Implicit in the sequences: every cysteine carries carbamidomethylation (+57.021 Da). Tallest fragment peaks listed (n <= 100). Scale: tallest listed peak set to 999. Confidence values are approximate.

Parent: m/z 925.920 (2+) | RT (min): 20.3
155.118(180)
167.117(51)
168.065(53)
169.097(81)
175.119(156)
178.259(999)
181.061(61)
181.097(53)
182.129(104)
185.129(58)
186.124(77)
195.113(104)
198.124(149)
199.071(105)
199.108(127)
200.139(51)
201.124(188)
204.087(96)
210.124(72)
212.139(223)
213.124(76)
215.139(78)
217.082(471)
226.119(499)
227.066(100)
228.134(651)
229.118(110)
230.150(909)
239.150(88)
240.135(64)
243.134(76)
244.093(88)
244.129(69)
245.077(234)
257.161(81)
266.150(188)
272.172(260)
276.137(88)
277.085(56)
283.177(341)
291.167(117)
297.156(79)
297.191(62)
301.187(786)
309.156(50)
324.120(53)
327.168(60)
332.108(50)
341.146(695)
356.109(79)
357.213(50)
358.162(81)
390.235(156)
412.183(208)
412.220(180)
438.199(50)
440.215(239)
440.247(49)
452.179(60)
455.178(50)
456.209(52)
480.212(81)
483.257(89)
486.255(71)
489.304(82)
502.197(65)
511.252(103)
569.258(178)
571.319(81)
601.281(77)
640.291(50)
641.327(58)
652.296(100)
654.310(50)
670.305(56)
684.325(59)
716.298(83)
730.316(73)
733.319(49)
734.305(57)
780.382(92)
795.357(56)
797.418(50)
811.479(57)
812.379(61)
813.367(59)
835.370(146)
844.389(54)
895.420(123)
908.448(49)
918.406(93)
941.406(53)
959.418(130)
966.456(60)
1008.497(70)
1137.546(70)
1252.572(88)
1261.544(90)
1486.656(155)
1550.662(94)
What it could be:
- TKAPQDVEM[Oxidation]KDLEDES: good
Mods: oxidation on M9
Chemical formula: C75H123N19O33S
Explained intensity: 38%
Backbone bonds with an ion: 4 of 15
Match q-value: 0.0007
Protein match: Uncharacterized protein C11orf98 (C11orf98, E9PRG8)
Residues: 108-123
Species: Homo sapiens
Measured neutral mass: 1849.825 Da
Residues the ladder does not order: T1-K2, P4-D6, V7-M9, K10-S16
Fragment matches:
230.150 → b2
301.187 → b3
341.146 → internal PQD
217.082 → y2-18
283.177 → b3-18
440.215 → internal PQDV
212.139 → b2-18
412.183 → internal APQD
569.258 → internal PQDVE
1486.656 → y13-64
835.370 → y7
1550.662 → y13
918.406 → y8-64
1261.544 → y11-64
716.298 → internal PQDVEM[Oxidation]
358.162 → internal DLE
297.156 → internal APQ
213.124 → b2-17
486.255 → internal KDLE
297.191 → internal KAP
641.327 → b6
332.108 → y3-18
357.213 → internal KDL

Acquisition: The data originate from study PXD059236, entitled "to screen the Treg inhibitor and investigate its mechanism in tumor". Sample species: Homo sapiens. Conditions of this sample: strain: HEK293T expressing RUNX1-Clu-Myc; genotype: overexpression of RUNX1-Clu-Myc; treatment: MG132 then Lanatoside C; dose: MG132 5 µM; time: MG132 1 h, then Lanatoside C 6 h. Proteins were subjected to digestion with trypsin. Acquisition: HCD on Orbitrap Fusion Lumos.